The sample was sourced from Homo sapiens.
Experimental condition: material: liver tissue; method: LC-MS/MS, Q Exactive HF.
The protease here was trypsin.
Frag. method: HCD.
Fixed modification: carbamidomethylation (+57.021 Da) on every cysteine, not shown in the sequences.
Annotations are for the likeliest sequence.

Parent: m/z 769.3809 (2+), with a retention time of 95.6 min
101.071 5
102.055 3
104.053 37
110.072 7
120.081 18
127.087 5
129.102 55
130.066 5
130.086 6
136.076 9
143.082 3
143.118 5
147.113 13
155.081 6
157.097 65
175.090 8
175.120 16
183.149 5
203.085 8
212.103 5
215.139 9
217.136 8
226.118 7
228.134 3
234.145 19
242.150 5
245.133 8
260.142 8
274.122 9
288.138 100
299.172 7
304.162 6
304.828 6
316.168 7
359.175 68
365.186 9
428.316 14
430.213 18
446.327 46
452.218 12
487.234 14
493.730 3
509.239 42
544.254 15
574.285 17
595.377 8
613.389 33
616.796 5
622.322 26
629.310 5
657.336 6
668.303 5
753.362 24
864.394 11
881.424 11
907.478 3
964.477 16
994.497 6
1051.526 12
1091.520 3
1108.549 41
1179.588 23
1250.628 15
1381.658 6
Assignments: 101.071 -> immonium Q; 104.053 -> immonium M; 129.102 -> a1; 130.086 -> y1-NH3; 143.082 -> internal-AA; 147.113 -> y1; 157.097 -> b1; 175.090 -> internal-MA-CO; 203.085 -> internal-MA; 217.136 -> internal-MI-CO; 228.134 -> internal-GGL; 234.145 -> y2; 242.150 -> internal-LQ; 245.133 -> internal-MI; 260.142 -> a2; 274.122 -> internal-MAA; 288.138 -> b2; 299.172 -> internal-GLQ; 359.175 -> b3; 365.186 -> y3; 430.213 -> b4; 452.218 -> y4; 487.234 -> b5; 509.239 -> y5; 544.254 -> b6; 622.322 -> y6; 657.336 -> b7; 753.362 -> y7; 864.394 -> y8-NH3; 881.424 -> y8; 1051.526 -> y10; 1091.520 -> y11-NH3; 1108.549 -> y11; 1179.588 -> y12; 1250.628 -> y13; 1381.658 -> y14
Potential peptides:
  [+43.0058]-IMAAGGLQMIGSMSK 99%
Molecular formula: C63H112N18O20S3
Calculated monoisotopic mass: 1536.7462 Da
Error: +0.7 ppm
Intensity explained: 72%
Bond coverage: 14 of 14
From protein: Alanine--glyoxylate aminotransferase (AGXT, P21549)
Location: 37-51
Protein's organism: Homo sapiens